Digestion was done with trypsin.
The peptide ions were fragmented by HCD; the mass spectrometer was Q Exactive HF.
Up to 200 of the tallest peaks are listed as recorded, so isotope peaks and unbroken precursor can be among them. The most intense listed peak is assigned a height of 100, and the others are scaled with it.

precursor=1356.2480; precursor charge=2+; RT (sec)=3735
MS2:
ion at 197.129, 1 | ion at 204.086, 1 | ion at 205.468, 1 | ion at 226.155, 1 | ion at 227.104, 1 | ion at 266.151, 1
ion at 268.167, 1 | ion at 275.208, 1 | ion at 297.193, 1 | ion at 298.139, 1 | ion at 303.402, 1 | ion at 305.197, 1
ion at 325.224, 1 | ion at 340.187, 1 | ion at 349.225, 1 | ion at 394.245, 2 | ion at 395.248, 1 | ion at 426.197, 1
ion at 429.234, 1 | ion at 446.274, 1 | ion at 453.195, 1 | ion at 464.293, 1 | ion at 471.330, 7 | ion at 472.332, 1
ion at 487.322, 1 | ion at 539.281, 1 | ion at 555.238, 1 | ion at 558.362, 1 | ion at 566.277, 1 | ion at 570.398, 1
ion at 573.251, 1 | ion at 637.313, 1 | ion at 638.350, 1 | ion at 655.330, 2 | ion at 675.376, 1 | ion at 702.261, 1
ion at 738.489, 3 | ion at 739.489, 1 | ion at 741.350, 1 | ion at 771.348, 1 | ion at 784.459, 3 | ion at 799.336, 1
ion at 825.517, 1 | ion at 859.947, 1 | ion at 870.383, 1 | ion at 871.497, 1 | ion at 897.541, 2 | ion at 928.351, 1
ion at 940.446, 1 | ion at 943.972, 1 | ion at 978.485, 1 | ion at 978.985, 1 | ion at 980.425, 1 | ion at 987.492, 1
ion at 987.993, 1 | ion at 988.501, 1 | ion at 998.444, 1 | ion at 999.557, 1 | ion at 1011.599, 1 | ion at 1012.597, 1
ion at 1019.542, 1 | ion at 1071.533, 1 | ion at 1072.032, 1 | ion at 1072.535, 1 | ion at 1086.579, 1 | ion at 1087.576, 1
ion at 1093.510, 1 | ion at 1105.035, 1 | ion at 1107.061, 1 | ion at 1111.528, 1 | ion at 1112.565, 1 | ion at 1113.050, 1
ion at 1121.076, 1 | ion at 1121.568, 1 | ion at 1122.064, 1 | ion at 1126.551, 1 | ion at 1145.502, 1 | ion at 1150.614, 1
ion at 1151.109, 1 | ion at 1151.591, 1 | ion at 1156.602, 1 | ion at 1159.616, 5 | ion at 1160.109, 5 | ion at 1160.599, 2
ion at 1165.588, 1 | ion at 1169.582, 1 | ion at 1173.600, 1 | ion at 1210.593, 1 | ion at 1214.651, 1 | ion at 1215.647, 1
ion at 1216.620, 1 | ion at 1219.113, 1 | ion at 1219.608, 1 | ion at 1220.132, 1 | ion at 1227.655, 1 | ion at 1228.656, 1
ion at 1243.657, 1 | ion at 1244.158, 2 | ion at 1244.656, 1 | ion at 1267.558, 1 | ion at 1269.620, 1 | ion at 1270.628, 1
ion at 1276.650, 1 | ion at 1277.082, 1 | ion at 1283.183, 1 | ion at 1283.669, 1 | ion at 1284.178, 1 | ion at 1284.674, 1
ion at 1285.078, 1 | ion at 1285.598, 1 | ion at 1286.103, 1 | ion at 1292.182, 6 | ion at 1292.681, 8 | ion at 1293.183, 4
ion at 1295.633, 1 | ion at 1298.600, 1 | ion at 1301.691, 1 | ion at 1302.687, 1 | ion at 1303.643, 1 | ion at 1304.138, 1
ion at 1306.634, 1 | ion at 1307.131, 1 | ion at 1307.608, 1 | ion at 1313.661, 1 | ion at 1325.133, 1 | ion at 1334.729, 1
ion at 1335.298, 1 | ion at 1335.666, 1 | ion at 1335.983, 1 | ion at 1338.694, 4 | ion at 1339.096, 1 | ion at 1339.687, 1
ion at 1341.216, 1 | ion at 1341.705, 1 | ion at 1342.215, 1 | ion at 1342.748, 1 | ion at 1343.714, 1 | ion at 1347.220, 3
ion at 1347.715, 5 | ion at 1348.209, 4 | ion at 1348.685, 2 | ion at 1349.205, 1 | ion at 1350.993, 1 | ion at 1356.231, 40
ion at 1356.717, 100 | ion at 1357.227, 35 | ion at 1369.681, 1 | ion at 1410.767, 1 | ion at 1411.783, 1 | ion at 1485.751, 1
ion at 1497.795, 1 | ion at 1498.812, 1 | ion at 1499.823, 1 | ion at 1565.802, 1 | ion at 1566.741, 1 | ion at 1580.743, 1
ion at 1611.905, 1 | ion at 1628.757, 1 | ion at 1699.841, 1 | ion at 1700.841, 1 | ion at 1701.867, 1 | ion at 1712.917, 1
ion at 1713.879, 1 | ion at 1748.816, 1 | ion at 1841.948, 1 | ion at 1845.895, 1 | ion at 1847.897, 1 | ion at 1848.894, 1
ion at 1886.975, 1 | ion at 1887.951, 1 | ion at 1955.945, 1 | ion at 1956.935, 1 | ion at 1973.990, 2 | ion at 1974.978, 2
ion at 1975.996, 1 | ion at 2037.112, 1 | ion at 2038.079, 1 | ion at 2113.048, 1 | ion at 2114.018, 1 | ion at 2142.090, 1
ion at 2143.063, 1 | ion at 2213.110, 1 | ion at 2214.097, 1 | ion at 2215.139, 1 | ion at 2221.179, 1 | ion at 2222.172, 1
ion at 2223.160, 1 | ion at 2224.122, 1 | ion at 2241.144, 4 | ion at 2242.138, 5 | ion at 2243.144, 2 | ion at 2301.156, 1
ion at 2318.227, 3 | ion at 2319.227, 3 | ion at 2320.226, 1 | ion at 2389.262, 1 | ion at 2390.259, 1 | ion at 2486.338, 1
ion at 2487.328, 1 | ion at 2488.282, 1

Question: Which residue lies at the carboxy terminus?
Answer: Lysine, i.e. K.

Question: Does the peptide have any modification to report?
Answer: No reportable modification.

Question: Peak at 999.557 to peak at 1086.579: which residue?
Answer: For a gap of 87.022, the match is serine (S), with residue mass 87.032.

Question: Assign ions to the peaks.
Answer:
m/z 275.21: y2
m/z 471.33: y4
m/z 570.40: y5
m/z 738.49: y7
m/z 825.52: y8
m/z 1011.60: y9
m/z 1410.77: y13
m/z 1497.80: y14
m/z 1712.92: y16
m/z 2037.11: y19
m/z 2221.18: y21
m/z 2318.23: y22
m/z 1159.62: y22 2+
m/z 2389.26: y23
m/z 2486.34: y24
m/z 1243.66: y24 2+
m/z 1292.18: y25 2+
m/z 226.16: b2
m/z 394.25: b4
m/z 675.38: b7
m/z 871.50: b9
m/z 999.56: b10
m/z 1086.58: b11
m/z 1214.65: b12
m/z 1301.69: b13
m/z 1485.75: b15
m/z 1700.84: b17
m/z 1886.98: b18
m/z 943.97: b18 2+
m/z 1973.99: b19
m/z 987.49: b19 2+
m/z 2142.09: b21
m/z 1071.53: b21 2+
m/z 2241.14: b22
m/z 1121.08: b22 2+
m/z 1169.58: b23 2+
m/z 1219.11: b24 2+
m/z 1283.18: b25 2+
m/z 2301.16: y22-NH3
m/z 1150.61: y22-H2O 2+
m/z 1151.11: y22-NH3 2+
m/z 305.20: b3-H2O
m/z 1283.67: b13-H2O
m/z 1955.95: b19-H2O
m/z 1956.94: b19-NH3
m/z 978.49: b19-H2O 2+
m/z 2224.12: b22-NH3
m/z 1112.57: b22-NH3 2+
m/z 1210.59: b24-NH3 2+
m/z 1347.22: precursor-H2O 2+
m/z 1356.23: precursor 2+
m/z 197.13: int(PV)
m/z 266.15: int(PPA)
m/z 268.17: int(PAV)
m/z 325.22: int(PVK)
m/z 395.25: b4 isotope
m/z 472.33: y4 isotope
m/z 739.49: y7 isotope
m/z 978.99: b19-H2O 2+ isotope
m/z 987.99: b19 2+ isotope
m/z 988.50: b19 2+ 2nd isotope
m/z 1012.60: y9 isotope
m/z 1072.03: b21 2+ isotope
m/z 1072.54: b21 2+ 2nd isotope
m/z 1087.58: b11 isotope
m/z 1121.57: b22 2+ isotope
m/z 1122.06: b22 2+ 2nd isotope
m/z 1160.11: y22 2+ isotope
m/z 1215.65: b12 isotope
m/z 1219.61: b24 2+ isotope
m/z 1244.16: y24 2+ isotope
m/z 1244.66: y24 2+ 2nd isotope
m/z 1284.67: b13-H2O isotope
m/z 1292.68: y25 2+ isotope
m/z 1293.18: y25 2+ 2nd isotope
m/z 1302.69: b13 isotope
m/z 1347.72: precursor-H2O 2+ isotope
m/z 1348.21: precursor-H2O 2+ 2nd isotope
m/z 1974.98: b19 isotope
m/z 1976.00: b19 2nd isotope
m/z 2222.17: y21 isotope
m/z 2223.16: y21 2nd isotope
m/z 2242.14: b22 isotope
m/z 2243.14: b22 2nd isotope
m/z 2319.23: y22 isotope
m/z 2320.23: y22 2nd isotope
m/z 2390.26: y23 isotope
m/z 2487.33: y24 isotope

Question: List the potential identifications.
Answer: KPPAPPSPVQSQSPSTNWSPAVPVKK
Confidence in the match: good, 90%

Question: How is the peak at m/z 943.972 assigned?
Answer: m/z 943.972 is b18 2+: the first 18 residues (KPPAPPSPVQSQSPSTNW), charge 2+.

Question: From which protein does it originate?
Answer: Serine/arginine repetitive matrix protein 1 (SRRM1, Q8IYB3), residues 763 to 788.